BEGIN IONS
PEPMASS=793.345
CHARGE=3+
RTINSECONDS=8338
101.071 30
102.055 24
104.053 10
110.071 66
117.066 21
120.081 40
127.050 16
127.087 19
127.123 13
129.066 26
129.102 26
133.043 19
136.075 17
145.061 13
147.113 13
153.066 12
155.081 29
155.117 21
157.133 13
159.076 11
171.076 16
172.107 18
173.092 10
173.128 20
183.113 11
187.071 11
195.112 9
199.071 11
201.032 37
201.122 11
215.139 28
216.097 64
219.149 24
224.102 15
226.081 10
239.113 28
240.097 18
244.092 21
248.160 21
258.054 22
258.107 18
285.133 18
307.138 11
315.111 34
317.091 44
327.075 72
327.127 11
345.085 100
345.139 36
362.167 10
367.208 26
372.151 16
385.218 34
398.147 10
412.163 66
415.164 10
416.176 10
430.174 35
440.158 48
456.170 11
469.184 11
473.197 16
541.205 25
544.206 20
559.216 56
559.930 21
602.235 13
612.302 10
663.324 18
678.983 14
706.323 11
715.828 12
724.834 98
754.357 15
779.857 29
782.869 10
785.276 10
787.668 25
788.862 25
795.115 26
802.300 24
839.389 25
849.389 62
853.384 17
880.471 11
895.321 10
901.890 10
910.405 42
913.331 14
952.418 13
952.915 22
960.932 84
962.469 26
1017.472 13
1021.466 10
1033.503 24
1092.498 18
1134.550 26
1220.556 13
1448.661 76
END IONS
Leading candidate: C[+39.9949]GGSITNEQPGC[+57.0215]TAIGEMFHTK
Confidence in the match: 0.75
Not ruled out: none
Neutral mass: 2377.013 Da
Peak assignments:
147.113 → y1
248.160 → y2
385.218 → y3
663.324 → y5
849.389 → y7
962.469 → y8
1033.503 → y9
1134.550 → y10
1448.661 → y13
724.834 → y13++
788.862 → y14++
853.384 → y15++
910.405 → y16++
960.932 → y17++
1017.472 → y18++
201.032 → b2
258.054 → b3
345.085 → b4
559.216 → b6
802.300 → b8
129.102 → y1-H2O
367.208 → y3-H2O
715.828 → y13-H2O++
779.857 → y14-H2O++
901.890 → y16-NH3++
952.418 → y17-NH3++
327.075 → b4-H2O
440.158 → b5-H2O
541.205 → b6-H2O
785.276 → b8-NH3
913.331 → b9-NH3
317.091 → a4
787.668 → precursor-NH3+++
117.066 → GS-CO internal
127.050 → GS-H2O internal
127.087 → PG-CO internal
145.061 → GS internal
155.081 → PG internal
159.076 → GE-CO internal
173.092 → TA internal
173.128 → SI-CO internal
183.113 → SI-H2O internal
187.071 → GE internal
201.122 → SI internal
215.139 → IT internal
216.097 → TN internal
226.081 → NE-H2O internal
239.113 → HT internal
240.097 → EQ-H2O internal
244.092 → NE internal
258.107 → EQ internal
285.133 → FH internal
315.111 → PGC[+57.0215] internal
327.127 → TNE-H2O internal
345.139 → TNE internal
372.151 → NEQ internal
416.176 → MFH internal
473.197 → TNEQ internal
101.071 → Q immonium
102.055 → E immonium
104.053 → M immonium
110.071 → H immonium
120.081 → F immonium
133.043 → C(cam) immonium
952.915 → y17-NH3++ isotope

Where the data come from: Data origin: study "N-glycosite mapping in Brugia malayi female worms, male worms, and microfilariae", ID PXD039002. The sample originates from Brugia malayi. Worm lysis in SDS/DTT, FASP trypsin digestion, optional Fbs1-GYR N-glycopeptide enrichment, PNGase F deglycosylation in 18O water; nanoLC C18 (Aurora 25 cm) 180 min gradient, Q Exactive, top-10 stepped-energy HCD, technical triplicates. Sample conditions: material: whole worms; time: adult male; treatment: PNGase F deglycosylation in 18O water; extract: total tryptic peptides (no enrichment). The digestion used trypsin. MS used: Q Exactive.